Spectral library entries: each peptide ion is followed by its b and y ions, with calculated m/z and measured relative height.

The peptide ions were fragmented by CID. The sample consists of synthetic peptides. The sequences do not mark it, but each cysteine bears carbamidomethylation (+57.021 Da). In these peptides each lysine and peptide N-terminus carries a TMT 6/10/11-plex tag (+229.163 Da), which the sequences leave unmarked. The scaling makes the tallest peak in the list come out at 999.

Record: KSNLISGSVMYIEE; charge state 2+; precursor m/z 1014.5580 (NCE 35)
579.866 40 b7++
587.428 30 b1+
623.382 220 b8++
672.916 230 b9++
674.460 30 b2+
684.291 20 y5+
738.436 859 b10++
783.359 60 y6+
788.503 30 b3+
819.968 999 b11++
876.510 539 b12++
901.587 120 b4+
927.413 70 y8+
941.031 709 b13++
1101.703 40 b6+
1158.725 20 b7+
1245.757 50 b8+
1344.825 80 b9+
1475.866 60 b10+
1638.929 20 b11+

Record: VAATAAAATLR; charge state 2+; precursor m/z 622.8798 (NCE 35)
175.119 20 y1+
288.203 40 y2+
301.685 220 y6++
329.239 380 b1+
387.727 20 y8++
389.251 20 y3+
400.276 290 b2+
423.246 60 y9++
460.288 60 y4+
471.313 220 b3+
531.325 70 y5+
572.361 190 b4+
602.362 999 y6+
643.398 190 b5+
673.399 170 y7+
714.435 270 b6+
774.447 330 y8+
785.472 270 b7+
845.484 290 y9+
856.509 959 b8+
916.521 829 y10+
957.557 130 b9+
1070.641 70 b10+

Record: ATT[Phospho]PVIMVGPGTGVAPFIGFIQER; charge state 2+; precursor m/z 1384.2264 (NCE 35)
402.255 40 b2+
432.220 60 y3+
545.304 120 y4+
583.269 200 b3+
667.367 30 y12++
680.322 40 b4+
692.373 80 y5+
717.891 70 y13++
746.401 80 y14++
749.394 330 y6+
779.390 250 b5+
794.928 190 y15++
823.438 80 y16++
862.478 170 y7+
892.474 519 b6+
938.493 90 y18++
995.035 130 y19++
1009.547 260 y8+
1023.515 370 b7+
1044.569 340 y20++
1093.096 200 y21++
1106.599 999 y9+
1122.583 649 b8+
1177.636 579 y10+
1179.605 539 b9+
1183.603 170 y22++
1276.705 180 y11+
1333.726 450 y12+
1434.774 160 y13+
1491.795 200 y14+
1588.848 410 y15+
1590.816 699 b14+
1645.870 879 y16+
1661.854 170 b15+
1744.938 290 y17+
1758.906 60 b16+
1875.979 290 y18+
1905.975 30 b17+
1989.063 80 y19+